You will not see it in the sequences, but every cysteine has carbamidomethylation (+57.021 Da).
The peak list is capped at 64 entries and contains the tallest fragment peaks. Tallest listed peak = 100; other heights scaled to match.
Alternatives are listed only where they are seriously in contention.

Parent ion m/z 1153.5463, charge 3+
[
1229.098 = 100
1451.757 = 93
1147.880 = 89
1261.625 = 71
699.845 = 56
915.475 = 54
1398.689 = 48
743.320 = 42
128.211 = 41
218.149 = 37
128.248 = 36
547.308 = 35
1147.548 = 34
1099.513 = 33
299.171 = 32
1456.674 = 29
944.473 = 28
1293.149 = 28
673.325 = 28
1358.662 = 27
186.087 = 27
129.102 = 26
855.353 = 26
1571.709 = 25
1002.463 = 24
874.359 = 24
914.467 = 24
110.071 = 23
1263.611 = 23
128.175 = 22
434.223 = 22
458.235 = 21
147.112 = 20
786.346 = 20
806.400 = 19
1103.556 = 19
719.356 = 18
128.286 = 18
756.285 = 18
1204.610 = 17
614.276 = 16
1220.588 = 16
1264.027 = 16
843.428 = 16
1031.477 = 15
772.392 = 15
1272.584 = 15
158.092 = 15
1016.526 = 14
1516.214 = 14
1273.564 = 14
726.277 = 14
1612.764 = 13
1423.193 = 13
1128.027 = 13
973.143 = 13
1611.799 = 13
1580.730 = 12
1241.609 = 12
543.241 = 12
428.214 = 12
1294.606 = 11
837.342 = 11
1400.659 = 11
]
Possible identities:
* NALEDAEMKPEEVDYINVHGTSTPVGDISEAK	0.99
Elemental formula: C147H232N38O56S; Error: -0.7 ppm; Cleavages seen: 23 of 31; Residues the ladder does not order: N1-A2, E11-V13, Y15-I16, N17-V18, P24-V25, G26-D27, S29-E30
Explained peaks: Imm-H 110.071; y1-H2O 129.102; y1 147.112; a2 158.092; b2 186.087; y2 218.149; b3 299.171; b4 428.214; y4 434.223; b5 543.241; y5 547.308; b6 614.276; y14^2 699.845; y7 719.356; b7 743.320; b14^2 786.346; y16^2 806.400; b8 874.359; y9 915.475; y18^2 944.473; b9 1002.463; y10 1016.526; b10 1099.513; y11 1103.556; b20^2 1128.027; precursor-H2O^3 1147.548; precursor-NH3^3 1147.880; y12 1204.610; y23-NH3^2 1220.588; y23^2 1229.098; y13 1261.625; b23^2 1272.584; y24^2 1293.149; y25^2 1358.662; y14 1398.689; y26^2 1423.193; b13 1456.674; y28^2 1516.214; y29^2 1580.730; y16 1611.799
Probable co-eluting peptide: VDSYGSM(ox)VPINNVAAVNTPDAR, 2+, precursor 1153.56. Ions: y4 458.235; y6 673.325; b7 756.285; y7 772.392; y8 843.428; b8 855.353; y9 914.467; y14 1451.757

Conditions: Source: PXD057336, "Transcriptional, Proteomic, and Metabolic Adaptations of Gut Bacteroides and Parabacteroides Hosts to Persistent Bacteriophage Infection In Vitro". The sample was digested using trypsin. Mass spectrometer: Orbitrap Exploris 480. Fragmentation method: HCD.